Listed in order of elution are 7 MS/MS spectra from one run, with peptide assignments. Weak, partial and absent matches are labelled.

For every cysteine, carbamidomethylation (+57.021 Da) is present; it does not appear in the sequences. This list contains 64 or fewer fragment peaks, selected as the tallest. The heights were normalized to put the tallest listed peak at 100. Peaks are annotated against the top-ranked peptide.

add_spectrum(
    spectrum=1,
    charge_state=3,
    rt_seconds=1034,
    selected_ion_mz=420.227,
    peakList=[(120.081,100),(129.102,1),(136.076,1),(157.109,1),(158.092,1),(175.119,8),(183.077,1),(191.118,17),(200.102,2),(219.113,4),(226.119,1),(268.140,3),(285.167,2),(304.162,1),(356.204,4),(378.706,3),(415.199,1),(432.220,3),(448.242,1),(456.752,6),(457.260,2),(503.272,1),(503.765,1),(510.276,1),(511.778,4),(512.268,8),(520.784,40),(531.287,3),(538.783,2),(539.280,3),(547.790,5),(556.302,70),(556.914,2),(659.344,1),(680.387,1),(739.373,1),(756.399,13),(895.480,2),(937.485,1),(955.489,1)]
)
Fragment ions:
F immonium	120.081
y9^2	556.302
y8^2	520.784
a2	191.118
y6	756.399
y1	175.119
y8-NH3^2	512.268
y7^2	456.752
y9-NH3^2	547.790
y8-H2O^2	511.778
internal AQR	356.204
b2	219.113
y3	432.220
y6^2	378.706
y4	531.287
internal QR	285.167
internal AQ	200.102
y7-NH3	895.480
y7-NH3^2	448.242
b4	503.272
y6-NH3	739.373
y1-NH3	158.092
y2	304.162
internal QRPQ	510.276
y1-H2O	157.109
internal PQ	226.119
y5	659.344
Possible sequences:
1. FAQRPQVQER, 99%
Protein match: GTP cyclohydrolase 1 (folE, P0A6T7)
Position in protein: 145-154
Measured neutral mass: 1257.659 Da
Termini: one end was not made by the enzyme

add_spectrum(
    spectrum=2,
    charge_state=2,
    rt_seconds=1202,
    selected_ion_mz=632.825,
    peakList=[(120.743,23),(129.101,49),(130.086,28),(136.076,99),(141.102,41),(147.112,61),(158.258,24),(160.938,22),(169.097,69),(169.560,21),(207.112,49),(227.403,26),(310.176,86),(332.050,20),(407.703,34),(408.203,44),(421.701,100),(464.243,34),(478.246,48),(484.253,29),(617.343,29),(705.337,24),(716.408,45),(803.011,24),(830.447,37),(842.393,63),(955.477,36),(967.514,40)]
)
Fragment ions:
b8^2	421.701
Y immonium	136.076
y2	310.176
b2	169.097
b8	842.393
y1	147.112
y1-H2O	129.101
b9^2	478.246
y6	716.408
internal HNVG	408.203
a2	141.102
y8	967.514
y7	830.447
b9	955.477
y5	617.343
y8^2	484.253
y1-NH3	130.086
b7	705.337
Possible sequences:
1. PAEHNVGHLYK, 99%
Protein match: Quinone-dependent D-lactate dehydrogenase (dld, P06149)
Position in protein: 526-536
Measured neutral mass: 1263.635 Da
Termini: one end was not made by the enzyme

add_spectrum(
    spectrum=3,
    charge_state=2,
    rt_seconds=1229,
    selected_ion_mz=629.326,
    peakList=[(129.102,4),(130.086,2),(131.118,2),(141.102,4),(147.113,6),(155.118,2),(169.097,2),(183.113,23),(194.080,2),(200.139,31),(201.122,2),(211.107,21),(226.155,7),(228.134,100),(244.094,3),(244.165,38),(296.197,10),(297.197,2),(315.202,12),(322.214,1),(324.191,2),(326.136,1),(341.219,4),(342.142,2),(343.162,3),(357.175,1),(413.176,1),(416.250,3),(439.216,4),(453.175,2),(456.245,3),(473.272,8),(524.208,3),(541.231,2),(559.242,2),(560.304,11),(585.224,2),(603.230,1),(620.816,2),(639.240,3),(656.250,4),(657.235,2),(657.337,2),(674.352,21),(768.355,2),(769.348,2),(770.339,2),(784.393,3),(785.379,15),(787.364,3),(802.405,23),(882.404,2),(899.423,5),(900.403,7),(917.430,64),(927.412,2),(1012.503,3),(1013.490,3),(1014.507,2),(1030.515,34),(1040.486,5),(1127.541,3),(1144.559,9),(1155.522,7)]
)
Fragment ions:
b2	228.134
y9	917.430
y2	244.165
y10	1030.515
a2	200.139
y8	802.405
b2-NH3	211.107
y7	674.352
b7	785.379
y3	315.202
y6	560.304
y11	1144.559
y5	473.272
y9-NH3	900.403
y2-H2O	226.155
y1	147.113
y9-H2O	899.423
y1-H2O	129.102
b3	341.219
b4-NH3	439.216
internal AP-CO	141.102
y4	416.250
b4	456.245
y10-NH3	1013.490
y11-NH3	1127.541
y8-H2O	784.393
internal DQ	244.094
internal NID	343.162
y10-H2O	1012.503
b3-NH3	324.191
y1-NH3	130.086
internal AP	169.097
prec-NH3^2	620.816
b7-NH3	768.355
internal IDQ	357.175
Possible sequences:
1. LNIDQNSGTAPK, 75%
2. none of these, 25%
Measured neutral mass: 1256.637 Da

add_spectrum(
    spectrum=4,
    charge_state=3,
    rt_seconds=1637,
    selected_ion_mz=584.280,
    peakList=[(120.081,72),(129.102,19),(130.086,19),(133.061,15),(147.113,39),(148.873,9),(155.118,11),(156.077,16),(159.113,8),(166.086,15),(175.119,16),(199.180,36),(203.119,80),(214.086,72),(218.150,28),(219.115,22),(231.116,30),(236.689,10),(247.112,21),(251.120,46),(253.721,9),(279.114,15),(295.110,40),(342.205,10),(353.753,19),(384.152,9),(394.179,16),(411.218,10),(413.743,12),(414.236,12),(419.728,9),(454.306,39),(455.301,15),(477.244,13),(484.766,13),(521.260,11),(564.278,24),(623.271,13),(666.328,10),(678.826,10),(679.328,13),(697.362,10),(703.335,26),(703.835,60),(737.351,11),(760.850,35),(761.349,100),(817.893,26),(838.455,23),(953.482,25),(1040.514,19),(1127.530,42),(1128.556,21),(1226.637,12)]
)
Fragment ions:
F immonium	120.081
y11	1127.530
b2	295.110
y1	147.113
y2	218.150
y9	953.482
y11^2	564.278
y8	838.455
y1-H2O	129.102
y10	1040.514
y1-NH3	130.086
b3	394.179
y9^2	477.244
y13^2	679.328
y8-NH3^2	411.218
y8^2	419.728
Possible sequences:
1. FM[Oxidation]VMVSSN[Deamidated]GGQQHIAK, 99%
Protein match: Tol-Pal system protein TolB (tolB, P0A857)
Position in protein: 345-360
Measured neutral mass: 1749.818 Da

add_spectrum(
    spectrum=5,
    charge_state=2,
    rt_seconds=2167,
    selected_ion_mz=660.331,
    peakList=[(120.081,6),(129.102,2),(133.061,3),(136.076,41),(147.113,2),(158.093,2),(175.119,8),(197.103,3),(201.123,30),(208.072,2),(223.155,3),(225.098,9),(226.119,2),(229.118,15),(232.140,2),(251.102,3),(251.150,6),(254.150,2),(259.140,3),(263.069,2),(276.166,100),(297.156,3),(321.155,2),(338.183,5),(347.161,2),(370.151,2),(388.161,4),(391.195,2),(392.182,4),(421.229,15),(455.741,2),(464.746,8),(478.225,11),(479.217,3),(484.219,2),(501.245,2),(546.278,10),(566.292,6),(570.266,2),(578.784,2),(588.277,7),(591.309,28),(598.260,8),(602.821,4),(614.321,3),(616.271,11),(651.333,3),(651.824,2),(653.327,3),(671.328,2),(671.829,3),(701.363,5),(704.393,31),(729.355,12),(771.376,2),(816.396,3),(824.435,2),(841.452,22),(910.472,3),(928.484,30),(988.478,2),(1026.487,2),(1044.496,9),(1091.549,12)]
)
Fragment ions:
y2	276.166
Y immonium	136.076
y6	704.393
y8	928.484
a2	201.123
y5	591.309
y7	841.452
y7^2	421.229
b2	229.118
b6	729.355
y9	1091.549
y4	478.225
b5	616.271
y9^2	546.278
internal SH	225.098
b9	1044.496
y8^2	464.746
y1	175.119
b5-H2O	598.260
a5	588.277
internal HL	251.150
internal SHL	338.183
a6	701.363
b3	392.182
internal YSH	388.161
y10^2	602.821
y8-H2O	910.472
internal SH-CO	197.103
internal HL-CO	223.155
b4	479.217
y2-NH3	259.140
internal YS	251.102
prec-H2O^2	651.333
b9-H2O	1026.487
y1-NH3	158.093
internal LYSH	501.245
y8-H2O^2	455.741
internal YSH-H2O	370.151
prec-NH3^2	651.824
y3	391.195
b7-H2O	824.435
Possible sequences:
1. DLYSHLLSDTR, 99%
Protein match: Phosphoenolpyruvate-dependent phosphotransferase system (ptsP, P37177)
Position in protein: 243-253
Measured neutral mass: 1318.647 Da
Termini: one end was not made by the enzyme

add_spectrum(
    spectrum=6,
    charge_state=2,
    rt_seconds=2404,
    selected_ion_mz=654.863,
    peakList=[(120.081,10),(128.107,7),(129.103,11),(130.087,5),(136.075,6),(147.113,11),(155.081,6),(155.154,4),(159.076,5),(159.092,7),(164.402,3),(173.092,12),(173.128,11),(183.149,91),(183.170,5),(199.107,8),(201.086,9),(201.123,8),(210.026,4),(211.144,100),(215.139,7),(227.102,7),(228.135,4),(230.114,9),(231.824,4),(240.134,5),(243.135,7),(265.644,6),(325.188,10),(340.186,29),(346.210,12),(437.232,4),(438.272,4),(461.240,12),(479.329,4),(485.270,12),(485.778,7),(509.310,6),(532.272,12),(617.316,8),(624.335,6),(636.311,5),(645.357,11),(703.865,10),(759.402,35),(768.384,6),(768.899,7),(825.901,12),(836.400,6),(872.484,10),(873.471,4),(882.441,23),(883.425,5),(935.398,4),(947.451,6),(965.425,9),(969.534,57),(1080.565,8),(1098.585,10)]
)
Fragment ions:
b2	211.144
a2	183.149
y9	969.534
y7	759.402
b3	340.186
y9^2	485.270
internal AE-CO	173.092
y5	532.272
y4	461.240
y3	346.210
y1-H2O	129.103
y1	147.113
y6	645.357
internal PIN	325.188
y10	1098.585
y8	872.484
internal AE	201.086
internal EP-CO	199.107
y10-H2O	1080.565
internal EP	227.102
internal PINLAD	624.335
internal PINLA	509.310
y1-NH3	130.087
internal PINL	438.272
internal IN	228.135
b4	437.232
Possible sequences:
1. [Delta:H(2)C(2)]-LAEPINLADAQK, 80%
2. none of these, 20%
Measured neutral mass: 1307.711 Da

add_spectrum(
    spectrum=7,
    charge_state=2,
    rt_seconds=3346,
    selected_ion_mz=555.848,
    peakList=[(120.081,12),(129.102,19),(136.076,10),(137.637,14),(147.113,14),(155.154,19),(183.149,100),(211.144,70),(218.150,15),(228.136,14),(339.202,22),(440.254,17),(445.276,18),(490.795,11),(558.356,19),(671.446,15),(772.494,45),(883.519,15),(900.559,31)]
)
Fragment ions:
a2	183.149
b2	211.144
y7	772.494
y8	900.559
b3	339.202
y5	558.356
y1-H2O	129.102
y4	445.276
b4	440.254
y8-NH3	883.519
y2	218.150
y6	671.446
y1	147.113
internal LN	228.136
Possible sequences:
1. [Delta:H(2)C(2)]-IAQTLLNLAK, 85%
2. none of these, 15%
Protein match: cAMP-activated global transcriptional regulator CRP (crp, P0ACK0)
Position in protein: 144-153
Measured neutral mass: 1109.681 Da

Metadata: The study covers Escherichia coli and Saccharomyces cerevisiae. Sample conditions: material: recombinant Trx-Pol32 RBM (aa 248-264) fusion protein expressed in E. coli; treatment: in vitro kinase reaction with TAP-tagged Rim11. The proteins were cleaved with trypsin. Note that the data were acquired on Orbitrap Exploris 480 with HCD fragmentation.